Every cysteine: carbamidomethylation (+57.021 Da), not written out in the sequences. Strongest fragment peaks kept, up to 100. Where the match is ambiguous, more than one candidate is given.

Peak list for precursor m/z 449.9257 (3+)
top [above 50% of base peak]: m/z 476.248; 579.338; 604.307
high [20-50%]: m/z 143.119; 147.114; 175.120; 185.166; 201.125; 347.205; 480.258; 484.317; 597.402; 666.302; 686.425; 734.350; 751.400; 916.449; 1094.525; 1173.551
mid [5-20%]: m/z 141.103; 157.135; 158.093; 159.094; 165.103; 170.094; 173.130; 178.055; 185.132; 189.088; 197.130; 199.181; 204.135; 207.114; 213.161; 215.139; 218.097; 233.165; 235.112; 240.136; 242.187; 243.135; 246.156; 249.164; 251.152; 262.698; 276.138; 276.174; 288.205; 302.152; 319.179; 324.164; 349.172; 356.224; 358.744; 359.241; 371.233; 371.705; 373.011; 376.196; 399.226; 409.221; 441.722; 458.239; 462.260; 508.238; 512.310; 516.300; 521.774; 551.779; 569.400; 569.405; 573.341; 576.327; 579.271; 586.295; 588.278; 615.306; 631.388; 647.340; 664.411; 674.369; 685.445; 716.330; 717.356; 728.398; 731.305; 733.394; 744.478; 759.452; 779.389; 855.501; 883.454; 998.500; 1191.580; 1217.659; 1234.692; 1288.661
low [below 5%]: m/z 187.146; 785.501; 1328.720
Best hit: LKELIFQETAR - 0.99
Modifications: none
Chemical formula: C61H102N16O18
Theoretical neutral mass: 1346.7558 Da
Precursor mass error: -0.4 ppm
Matched intensity: 32%
Organism: Homo sapiens
Residues the ladder does not order: none
Interpreted peaks: y1-NH3 = 158.093, y3-H2O++ = 165.103, y1 = 175.120, b2 = 242.187, y2 = 246.156, y3 = 347.205, int(ELI) = 356.224, b3 = 371.233, y6++ = 376.196, y4-H2O = 458.239, y4 = 476.248, b4 = 484.317, a5 = 569.405, y5-H2O = 586.295, b5 = 597.402, y5 = 604.307, y6-NH3 = 734.350, b6 = 744.478, b7-NH3 = 855.501, y10-NH3 = 1217.659, y10 = 1234.692

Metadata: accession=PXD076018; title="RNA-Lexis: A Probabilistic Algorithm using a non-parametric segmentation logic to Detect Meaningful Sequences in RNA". Source species: Homo sapiens. Digested with trypsin. Measured on Orbitrap Exploris 480. Peaks come from MaxQuant's processed lists, in which most multiply charged fragments are given as 1+.